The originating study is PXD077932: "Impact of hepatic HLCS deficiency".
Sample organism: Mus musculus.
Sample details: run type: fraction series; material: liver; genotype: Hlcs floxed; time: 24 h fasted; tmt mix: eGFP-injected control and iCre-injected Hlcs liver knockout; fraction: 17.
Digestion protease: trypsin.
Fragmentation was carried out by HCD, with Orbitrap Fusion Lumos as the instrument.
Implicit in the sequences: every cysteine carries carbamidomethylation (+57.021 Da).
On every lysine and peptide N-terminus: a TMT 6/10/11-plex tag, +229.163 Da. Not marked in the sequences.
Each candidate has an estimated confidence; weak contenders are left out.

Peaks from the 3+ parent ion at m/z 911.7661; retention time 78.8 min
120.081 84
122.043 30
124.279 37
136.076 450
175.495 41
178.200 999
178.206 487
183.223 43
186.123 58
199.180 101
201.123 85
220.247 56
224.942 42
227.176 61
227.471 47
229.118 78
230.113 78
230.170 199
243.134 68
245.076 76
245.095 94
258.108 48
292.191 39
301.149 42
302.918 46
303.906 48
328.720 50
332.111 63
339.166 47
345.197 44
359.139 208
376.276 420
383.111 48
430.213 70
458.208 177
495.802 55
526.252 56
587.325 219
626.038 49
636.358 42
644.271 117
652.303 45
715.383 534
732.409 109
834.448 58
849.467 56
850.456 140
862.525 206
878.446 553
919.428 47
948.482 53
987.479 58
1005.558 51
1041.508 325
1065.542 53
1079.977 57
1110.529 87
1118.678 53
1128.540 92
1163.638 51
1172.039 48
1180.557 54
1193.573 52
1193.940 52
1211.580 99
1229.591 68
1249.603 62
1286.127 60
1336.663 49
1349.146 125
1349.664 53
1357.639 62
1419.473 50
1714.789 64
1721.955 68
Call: DIEQYYSTQIDEM[Oxidation]PMNVADLI (60%); else DIEQYYSTQIDEMPM[Oxidation]NVADLI (30%)
Protein match: Eukaryotic initiation factor 4A-III (Eif4a3, Q91VC3); Protein positions: 391-411
Explained peaks for the leading candidate: 136.076 (immonium Y), 227.176 (y2-H2O), 230.170 (whole tag), 345.197 (b1), 587.325 (b3), 715.383 (b4), 850.456 (a5), 878.446 (b5), 1041.508 (b6), 1110.529 (b7-H2O), 1128.540 (b7), 1211.580 (b8-H2O), 1229.591 (b8), 1357.639 (b9), 1714.789 (b12)